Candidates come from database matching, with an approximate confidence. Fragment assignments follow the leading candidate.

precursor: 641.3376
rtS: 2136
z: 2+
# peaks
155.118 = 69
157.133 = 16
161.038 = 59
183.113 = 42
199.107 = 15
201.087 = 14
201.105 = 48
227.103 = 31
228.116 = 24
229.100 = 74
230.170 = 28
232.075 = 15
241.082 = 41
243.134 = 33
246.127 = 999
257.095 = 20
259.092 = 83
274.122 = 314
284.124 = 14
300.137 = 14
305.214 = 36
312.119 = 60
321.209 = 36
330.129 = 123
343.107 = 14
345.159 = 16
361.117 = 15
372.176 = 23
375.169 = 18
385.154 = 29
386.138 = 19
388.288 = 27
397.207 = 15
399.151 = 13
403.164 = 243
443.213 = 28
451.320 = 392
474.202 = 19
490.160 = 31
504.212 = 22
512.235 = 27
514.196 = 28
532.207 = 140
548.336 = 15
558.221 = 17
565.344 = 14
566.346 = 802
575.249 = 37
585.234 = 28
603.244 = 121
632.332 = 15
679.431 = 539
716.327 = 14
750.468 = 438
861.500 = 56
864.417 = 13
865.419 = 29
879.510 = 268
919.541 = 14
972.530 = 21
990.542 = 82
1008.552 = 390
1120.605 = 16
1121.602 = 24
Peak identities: 451.320 y1; 566.346 y2; 679.431 y3; 750.468 y4; 879.510 y5; 1008.552 y6; 274.122 b2; 403.164 b3; 532.207 b4; 603.244 b5; 716.327 b6; 548.336 y2-18; 861.500 y5-18; 990.542 y6-18; 385.154 b3-18; 514.196 b4-18; 585.234 b5-18; 246.127 a2; 375.169 a3; 504.212 a4; 575.249 a5; 632.332 parent-18(2+); 201.087 internal-EA; 241.082 internal-EE-18; 243.134 internal-IE; 259.092 internal-EE; 312.119 internal-EEA-18; 330.129 internal-EEA; 372.176 internal-IEE; 443.213 internal-IEEA; 305.214 whole tag
ID: C[+57.0215]IEEAIDK[+304.2071]
Probability: 0.99
Modified residues: carbamidomethylation on C1 and a TMTpro tag on K8; Formula: C48[13C]7H93N11[15N]2O19S; Monoisotopic mass: 1280.6607 Da; Mass error: -0.0 ppm; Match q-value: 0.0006; Order taken from the database: C1-I2

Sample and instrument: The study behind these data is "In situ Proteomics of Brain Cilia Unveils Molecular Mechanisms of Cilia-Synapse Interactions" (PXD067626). The sample is from Mus musculus. Experimental condition: extract: streptavidin-enriched biotinylated proteins; fraction: fraction 1. Proteolysis: trypsin. For these spectra the fragmentation method was HCD.